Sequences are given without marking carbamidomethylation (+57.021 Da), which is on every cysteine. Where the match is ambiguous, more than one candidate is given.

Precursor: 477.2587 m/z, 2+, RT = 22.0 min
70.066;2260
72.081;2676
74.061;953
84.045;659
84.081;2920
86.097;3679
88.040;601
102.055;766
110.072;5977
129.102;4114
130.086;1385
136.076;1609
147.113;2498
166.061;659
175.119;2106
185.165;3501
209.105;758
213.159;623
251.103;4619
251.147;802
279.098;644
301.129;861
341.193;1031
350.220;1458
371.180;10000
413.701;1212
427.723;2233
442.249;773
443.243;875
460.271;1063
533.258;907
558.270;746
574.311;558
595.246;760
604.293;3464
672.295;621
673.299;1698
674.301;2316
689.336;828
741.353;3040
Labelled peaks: imm(V) (72.081) | imm(E-18) (84.045) | imm(K-17) (84.081) | imm(L/I) (86.097) | imm(E) (102.055) | imm(H) (110.072) | y1-18 (129.102) | y1-17 (130.086) | y1 (147.113) | a2 (185.165) | int(HA) (209.105) | b2 (213.159) | b3 (350.220) | y6^2 (371.180) | y7^2 (427.723) | y4 (533.258) | y5 (604.293) | y6 (741.353)
Top candidate: VLHAEQEK (0.99)
PTMs: none
Formula: C41H68N12O14
Precursor mass error: +5.3 ppm
From protein: FK506-binding protein 15 (FKBP15, Q5T1M5)
Residues: 631-638
Neutral mass: 952.503 Da
Residues the ladder does not order: E5-E7

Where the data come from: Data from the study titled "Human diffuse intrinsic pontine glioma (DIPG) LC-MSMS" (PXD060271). Material from Homo sapiens was analysed. The sample: material: cells; extract: anti-Flag immunoprecipitation. Digest: trypsin. Instrument used: Q Exactive HF. Fragmentation used: HCD.